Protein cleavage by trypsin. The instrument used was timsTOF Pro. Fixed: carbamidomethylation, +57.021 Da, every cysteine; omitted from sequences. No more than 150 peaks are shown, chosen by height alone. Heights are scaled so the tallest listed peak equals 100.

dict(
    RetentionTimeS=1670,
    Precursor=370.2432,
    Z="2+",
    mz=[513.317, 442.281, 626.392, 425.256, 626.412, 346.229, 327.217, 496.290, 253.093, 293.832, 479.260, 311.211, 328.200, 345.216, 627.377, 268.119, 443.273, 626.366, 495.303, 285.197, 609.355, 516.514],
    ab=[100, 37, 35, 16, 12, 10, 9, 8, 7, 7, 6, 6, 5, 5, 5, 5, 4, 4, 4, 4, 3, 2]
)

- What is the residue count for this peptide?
  7 residues.

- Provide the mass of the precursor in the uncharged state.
  738.472 Da = 2 × (m/z − 1.00728).

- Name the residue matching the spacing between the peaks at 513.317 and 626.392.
  The gap equals 113.075 and corresponds to leucine or isoleucine (L/I), which has a residue mass of 113.084.

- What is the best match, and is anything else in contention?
  ILAPLGR
Est. probability: 0.95

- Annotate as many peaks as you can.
  327.22 = y3-H2O, 328.20 = y3-NH3, 425.26 = y4-NH3, 442.28 = y4, 496.29 = y5-NH3, 513.32 = y5, 626.39 = y6

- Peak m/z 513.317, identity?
  m/z 513.317 is y5: the last 5 residues (APLGR), charge 1+.

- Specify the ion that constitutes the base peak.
  That peak, m/z 513.317, is y5: the last 5 residues (APLGR), charge 1+.

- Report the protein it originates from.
  Kef-type K+ transport system (CCNA_01568, A0A0H3C9S1), residues 254 to 260.

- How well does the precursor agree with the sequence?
  m/z calculated: 370.2449. Resulting error: -4.5 ppm.